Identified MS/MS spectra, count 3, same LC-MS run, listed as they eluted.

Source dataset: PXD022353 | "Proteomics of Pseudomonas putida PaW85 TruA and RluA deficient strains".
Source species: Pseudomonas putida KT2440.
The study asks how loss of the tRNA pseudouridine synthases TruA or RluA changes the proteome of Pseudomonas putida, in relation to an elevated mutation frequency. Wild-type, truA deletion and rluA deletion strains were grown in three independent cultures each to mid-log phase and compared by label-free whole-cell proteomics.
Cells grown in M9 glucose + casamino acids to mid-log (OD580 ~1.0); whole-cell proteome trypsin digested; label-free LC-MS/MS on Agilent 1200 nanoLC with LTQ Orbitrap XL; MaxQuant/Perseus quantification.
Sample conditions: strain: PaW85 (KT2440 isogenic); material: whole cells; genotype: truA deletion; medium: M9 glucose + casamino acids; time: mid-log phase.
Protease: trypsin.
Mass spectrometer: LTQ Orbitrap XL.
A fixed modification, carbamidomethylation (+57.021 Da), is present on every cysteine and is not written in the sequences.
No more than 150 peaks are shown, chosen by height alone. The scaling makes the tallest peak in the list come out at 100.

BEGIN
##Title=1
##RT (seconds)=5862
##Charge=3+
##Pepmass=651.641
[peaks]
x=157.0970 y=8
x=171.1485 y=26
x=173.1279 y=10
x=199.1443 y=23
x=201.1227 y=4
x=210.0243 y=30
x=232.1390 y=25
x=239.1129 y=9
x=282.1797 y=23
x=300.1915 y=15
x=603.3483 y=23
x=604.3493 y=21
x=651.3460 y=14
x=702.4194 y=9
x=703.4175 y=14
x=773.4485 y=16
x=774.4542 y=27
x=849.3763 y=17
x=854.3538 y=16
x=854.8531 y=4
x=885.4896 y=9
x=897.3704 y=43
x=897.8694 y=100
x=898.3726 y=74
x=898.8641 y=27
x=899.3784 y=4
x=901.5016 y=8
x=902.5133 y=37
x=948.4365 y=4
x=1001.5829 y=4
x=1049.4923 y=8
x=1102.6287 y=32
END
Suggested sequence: HTLGTDAAHTVFEEPDGR
Est. probability: 90%
Competing matches: nothing close
Mods: none; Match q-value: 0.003
Fragment matches: 232.1390 [y2], 239.1129 [b2], 849.3763 [y7], 948.4365 [y8], 1049.4923 [y9]
Further peaks fit a co-eluting peptide: VVTVQAVGGTGALK (2+), giving 199.1443 [b2], 300.1915 [b3], 603.3483 [y7], 773.4485 [y9], 901.5016 [y10]

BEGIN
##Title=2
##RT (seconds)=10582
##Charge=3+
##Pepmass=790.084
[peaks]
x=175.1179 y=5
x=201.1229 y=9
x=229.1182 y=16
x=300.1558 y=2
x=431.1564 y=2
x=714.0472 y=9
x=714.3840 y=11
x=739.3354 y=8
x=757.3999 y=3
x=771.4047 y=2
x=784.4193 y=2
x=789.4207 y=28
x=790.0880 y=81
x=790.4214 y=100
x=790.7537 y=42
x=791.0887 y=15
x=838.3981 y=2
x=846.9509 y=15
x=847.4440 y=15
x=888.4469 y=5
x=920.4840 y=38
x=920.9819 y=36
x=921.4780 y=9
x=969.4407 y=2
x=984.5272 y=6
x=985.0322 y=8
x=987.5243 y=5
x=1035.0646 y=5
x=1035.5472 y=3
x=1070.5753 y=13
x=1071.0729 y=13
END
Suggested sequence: VEATKFTEVGYVGRDVESIIR
Est. probability: 90%
Competing matches: nothing close
Mods: none; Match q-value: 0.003
Fragment matches: 175.1179 [y1], 201.1229 [a2], 229.1182 [b2], 300.1558 [b3], 714.0472 [y19+++], 714.3840 [y19+++ 13C], 784.4193 [parent-NH3+++], 790.0880 [parent+++], 790.4214 [parent+++ 13C], 790.7537 [parent+++ 13C2], 791.0887 [parent+++ 13C3], 846.9509 [y15++], 888.4469 [b8-H2O], 920.4840 [y16++], 920.9819 [y16++ 13C], 921.4780 [y16++ 13C2], 984.5272 [y17++], 985.0322 [y17++ 13C], 987.5243 [b9-H2O], 1035.0646 [y18++], 1070.5753 [y19++], 1071.0729 [y19++ 13C]

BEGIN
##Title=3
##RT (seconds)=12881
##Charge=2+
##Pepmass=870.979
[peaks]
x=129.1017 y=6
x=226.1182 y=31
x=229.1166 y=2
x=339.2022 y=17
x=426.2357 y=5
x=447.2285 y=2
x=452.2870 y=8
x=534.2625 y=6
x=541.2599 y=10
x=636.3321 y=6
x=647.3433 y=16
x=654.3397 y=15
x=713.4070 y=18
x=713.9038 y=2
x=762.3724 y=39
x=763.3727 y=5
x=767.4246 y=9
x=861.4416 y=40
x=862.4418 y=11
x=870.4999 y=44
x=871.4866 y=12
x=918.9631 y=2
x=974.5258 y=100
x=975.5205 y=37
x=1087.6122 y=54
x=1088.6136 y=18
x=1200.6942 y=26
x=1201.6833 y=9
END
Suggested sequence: LDSPQLILVDLSSANR
Est. probability: 99%
Competing matches: nothing close
Mods: none; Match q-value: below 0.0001
Fragment matches: 226.1182 [int. PQ], 229.1166 [b2], 339.2022 [int. PQL], 426.2357 [int. SPQL], 447.2285 [y4], 452.2870 [int. PQLI], 534.2625 [y5], 541.2599 [b5], 636.3321 [b6-H2O], 647.3433 [y6], 654.3397 [b6], 713.4070 [y13++], 713.9038 [y13++ 13C], 762.3724 [y7], 763.3727 [y7 13C], 767.4246 [b7], 861.4416 [y8], 862.4418 [y8 13C], 974.5258 [y9], 975.5205 [y9 13C], 1087.6122 [y10], 1088.6136 [y10 13C], 1200.6942 [y11]